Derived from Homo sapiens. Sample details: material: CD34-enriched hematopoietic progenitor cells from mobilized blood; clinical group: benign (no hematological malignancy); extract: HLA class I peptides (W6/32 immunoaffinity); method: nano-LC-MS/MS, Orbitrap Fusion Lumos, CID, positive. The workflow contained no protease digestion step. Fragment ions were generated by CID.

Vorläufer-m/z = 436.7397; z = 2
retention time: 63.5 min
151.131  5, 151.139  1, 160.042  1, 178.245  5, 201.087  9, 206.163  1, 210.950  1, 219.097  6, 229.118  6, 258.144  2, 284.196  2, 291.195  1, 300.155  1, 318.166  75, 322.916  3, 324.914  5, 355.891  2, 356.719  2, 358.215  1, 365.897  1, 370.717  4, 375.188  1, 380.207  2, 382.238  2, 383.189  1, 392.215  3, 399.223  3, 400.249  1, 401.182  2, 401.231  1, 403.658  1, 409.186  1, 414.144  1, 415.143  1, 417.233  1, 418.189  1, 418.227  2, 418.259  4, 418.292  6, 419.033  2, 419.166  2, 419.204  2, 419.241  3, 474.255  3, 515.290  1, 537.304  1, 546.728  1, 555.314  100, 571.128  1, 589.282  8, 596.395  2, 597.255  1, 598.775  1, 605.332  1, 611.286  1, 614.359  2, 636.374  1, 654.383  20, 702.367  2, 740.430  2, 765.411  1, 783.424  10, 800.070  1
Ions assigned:
219.10 y2 +EA
318.17 y3 +V
417.23 y4 +V
474.26 y5 +G
589.28 y6 +D
702.37 y7 +I
284.20 b3 +GLI
399.22 b4 +D
555.31 b6 +GV
654.38 b7 +V
783.42 b8 +E
201.09 y2-H2O
300.16 y3-H2O
537.30 b6-H2O
636.37 b7-H2O
765.41 b8-H2O
229.12 internal ID
Putative peptide: GLIDGVVEA
Match confidence: confident
Modifications: none; Error: -0.3 ppm; Share of listed intensity explained: 73%; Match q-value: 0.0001; Protein: Heterogeneous nuclear ribonucleoprotein L (HNRNPL, P14866); Residues: 108-116; Species: Homo sapiens; Precursor neutral mass: 871.465 Da; Residues whose order the peaks leave open: G1-L2